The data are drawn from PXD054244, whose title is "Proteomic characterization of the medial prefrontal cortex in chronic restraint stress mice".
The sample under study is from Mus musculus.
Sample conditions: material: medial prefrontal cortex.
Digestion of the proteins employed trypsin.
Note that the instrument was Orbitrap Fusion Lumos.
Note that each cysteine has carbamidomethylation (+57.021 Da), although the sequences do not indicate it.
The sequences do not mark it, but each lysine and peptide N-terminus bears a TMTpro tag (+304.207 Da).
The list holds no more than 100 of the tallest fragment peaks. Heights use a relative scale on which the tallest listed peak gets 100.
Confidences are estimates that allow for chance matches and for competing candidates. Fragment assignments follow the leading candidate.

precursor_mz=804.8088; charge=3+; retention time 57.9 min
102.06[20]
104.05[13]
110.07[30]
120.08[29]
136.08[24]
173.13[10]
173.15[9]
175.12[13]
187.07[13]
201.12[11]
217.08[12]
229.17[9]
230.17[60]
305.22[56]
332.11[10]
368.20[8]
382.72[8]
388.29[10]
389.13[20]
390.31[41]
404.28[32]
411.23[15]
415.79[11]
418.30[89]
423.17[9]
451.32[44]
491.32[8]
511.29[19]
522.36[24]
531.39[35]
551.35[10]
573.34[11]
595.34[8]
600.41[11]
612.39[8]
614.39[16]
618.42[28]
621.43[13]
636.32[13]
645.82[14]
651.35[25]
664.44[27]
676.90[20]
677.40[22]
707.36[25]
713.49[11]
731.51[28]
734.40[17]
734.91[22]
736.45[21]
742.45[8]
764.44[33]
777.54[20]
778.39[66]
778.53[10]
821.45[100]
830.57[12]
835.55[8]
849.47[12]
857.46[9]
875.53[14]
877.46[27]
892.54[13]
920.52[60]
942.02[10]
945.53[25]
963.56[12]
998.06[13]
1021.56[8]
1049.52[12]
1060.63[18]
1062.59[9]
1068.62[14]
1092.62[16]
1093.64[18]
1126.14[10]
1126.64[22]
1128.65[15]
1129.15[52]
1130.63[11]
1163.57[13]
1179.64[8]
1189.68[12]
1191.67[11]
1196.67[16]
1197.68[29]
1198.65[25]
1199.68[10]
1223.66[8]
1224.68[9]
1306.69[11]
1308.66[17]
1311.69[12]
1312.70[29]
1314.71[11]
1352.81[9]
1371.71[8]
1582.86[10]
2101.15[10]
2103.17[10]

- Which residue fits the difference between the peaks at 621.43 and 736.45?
  Observed 115.02, residue mass 115.03, matched to aspartate (D).

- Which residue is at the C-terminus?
  K, lysine.

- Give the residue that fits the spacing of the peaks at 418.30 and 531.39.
  Spacing 113.09 -> leucine or isoleucine (L/I), residue mass 113.08.

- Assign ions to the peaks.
  y1 451.32, y2 522.36, y3 621.43, y4 736.45, y5 892.54, y8^2 612.39, y9 1352.81, y9^2 676.90, y10^2 734.40, y11 1582.86, y15^2 998.06, b1 418.30, b2 531.39, b3 618.42, b4 731.51, b5 830.57, b7 1060.63, b8 1189.68, y5-NH3 875.53, b3-H2O 600.41, b4-H2O 713.49, a1 390.31, immonium E 102.06, immonium F 120.08, whole tag 305.22, y9^2 M+1 677.40, y10^2 M+1 734.91

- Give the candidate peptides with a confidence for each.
  1. LLSLVDDEAFIRDVAK (confidence 99%)